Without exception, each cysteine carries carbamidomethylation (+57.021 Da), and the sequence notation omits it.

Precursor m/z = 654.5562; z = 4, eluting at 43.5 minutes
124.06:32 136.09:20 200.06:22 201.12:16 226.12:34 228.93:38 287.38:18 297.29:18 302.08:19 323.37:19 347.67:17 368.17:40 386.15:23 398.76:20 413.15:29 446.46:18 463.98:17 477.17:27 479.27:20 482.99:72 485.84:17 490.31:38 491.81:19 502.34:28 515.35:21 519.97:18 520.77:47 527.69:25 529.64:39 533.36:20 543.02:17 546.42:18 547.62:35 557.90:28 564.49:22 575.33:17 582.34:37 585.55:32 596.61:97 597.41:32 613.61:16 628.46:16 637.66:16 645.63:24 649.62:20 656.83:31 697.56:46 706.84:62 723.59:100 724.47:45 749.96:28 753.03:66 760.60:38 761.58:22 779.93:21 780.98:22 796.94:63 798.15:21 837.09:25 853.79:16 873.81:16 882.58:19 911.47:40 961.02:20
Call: GM[+15.9949]YIQGEDIAQSDPDTHHVTSGLK (prob. 0.90)
Modifications: oxidation on M2; Monoisotopic mass: 2614.1969 Da; Precursor mass error: -0.5 ppm; Bonds covered: 4 of 23; Residues the ladder does not order: G1-Y3, I4-I9, A10-Q11, S12-D15, T16-K24
Peaks accounted for: 136.09 -> Imm-Y | 368.17 -> b3 | 386.15 -> y4-H2O | 490.31 -> y9²⁺ | 697.56 -> y13²⁺ | 796.94 -> y15²⁺ | 853.79 -> y16²⁺ or y23³⁺

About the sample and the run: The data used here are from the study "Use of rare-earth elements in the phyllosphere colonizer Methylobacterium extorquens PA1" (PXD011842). Organism: Methylorubrum extorquens PA1. Recorded for this sample: strain: PA1; material: bacterial cells. Proteolysis: trypsin. Note that the data were acquired on Orbitrap Fusion with HCD fragmentation. MS2 resolution: low (0.5 m/z tolerance).